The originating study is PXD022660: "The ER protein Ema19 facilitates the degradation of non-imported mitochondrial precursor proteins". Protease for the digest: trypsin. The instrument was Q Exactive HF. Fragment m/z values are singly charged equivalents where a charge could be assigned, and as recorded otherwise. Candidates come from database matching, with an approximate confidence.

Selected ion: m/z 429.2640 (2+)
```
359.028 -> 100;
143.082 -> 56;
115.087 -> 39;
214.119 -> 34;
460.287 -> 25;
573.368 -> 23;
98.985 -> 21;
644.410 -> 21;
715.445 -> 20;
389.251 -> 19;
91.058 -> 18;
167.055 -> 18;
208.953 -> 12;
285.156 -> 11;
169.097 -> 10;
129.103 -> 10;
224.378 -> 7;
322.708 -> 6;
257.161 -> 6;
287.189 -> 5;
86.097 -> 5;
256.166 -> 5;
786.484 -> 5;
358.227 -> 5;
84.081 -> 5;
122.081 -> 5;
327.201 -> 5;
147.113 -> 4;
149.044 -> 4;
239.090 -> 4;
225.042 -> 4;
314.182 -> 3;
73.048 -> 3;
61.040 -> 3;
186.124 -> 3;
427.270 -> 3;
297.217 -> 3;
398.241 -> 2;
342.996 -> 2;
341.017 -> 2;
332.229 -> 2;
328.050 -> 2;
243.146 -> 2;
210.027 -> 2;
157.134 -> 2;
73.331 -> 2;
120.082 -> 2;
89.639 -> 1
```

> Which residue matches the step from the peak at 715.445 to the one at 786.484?
Gap 71.039: alanine (A), residue mass 71.037.

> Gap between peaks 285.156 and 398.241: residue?
The residue mass of leucine or isoleucine (L/I) is 113.084, which matches the gap of 113.085.

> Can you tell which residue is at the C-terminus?
Lysine, K.

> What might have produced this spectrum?
- AAAALAGGKK (99%)

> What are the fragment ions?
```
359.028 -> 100 unknown;
143.082 -> 56 b2;
115.087 -> 39 a2;
214.119 -> 34 b3;
460.287 -> 25 y5;
573.368 -> 23 y6;
98.985 -> 21 unknown;
644.410 -> 21 y7;
715.445 -> 20 y8;
389.251 -> 19 y4;
91.058 -> 18 unknown;
167.055 -> 18 unknown;
208.953 -> 12 unknown;
285.156 -> 11 b4;
169.097 -> 10 unknown;
129.103 -> 10 y1-H2O;
224.378 -> 7 unknown;
322.708 -> 6 y7^2;
257.161 -> 6 a4;
287.189 -> 5 y6^2;
86.097 -> 5 immonium L/I;
256.166 -> 5 AAL internal;
786.484 -> 5 y9;
358.227 -> 5 y8^2;
84.081 -> 5 immonium K-NH3;
122.081 -> 5 unknown;
327.201 -> 5 AAAL internal;
147.113 -> 4 y1;
149.044 -> 4 unknown;
239.090 -> 4 unknown;
225.042 -> 4 unknown;
314.182 -> 3 AGGK internal;
73.048 -> 3 unknown;
61.040 -> 3 unknown;
186.124 -> 3 a3;
427.270 -> 3 unknown;
297.217 -> 3 unknown;
398.241 -> 2 b5;
342.996 -> 2 unknown;
341.017 -> 2 unknown;
332.229 -> 2 y3;
328.050 -> 2 unknown;
243.146 -> 2 GGK internal;
210.027 -> 2 unknown;
157.134 -> 2 unknown;
73.331 -> 2 unknown;
120.082 -> 2 unknown;
89.639 -> 1 unknown
```

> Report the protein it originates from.
Small ribosomal subunit protein eS25A (RPS25A, Q3E792, Saccharomyces cerevisiae), residues 13 to 22; the same sequence is also encoded elsewhere (other genes: 1).

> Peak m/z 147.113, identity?
Ion y1 is the peak at m/z 147.113: the last residue (K), charge 1+.

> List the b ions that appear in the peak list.
b2, b3, b4 and b5.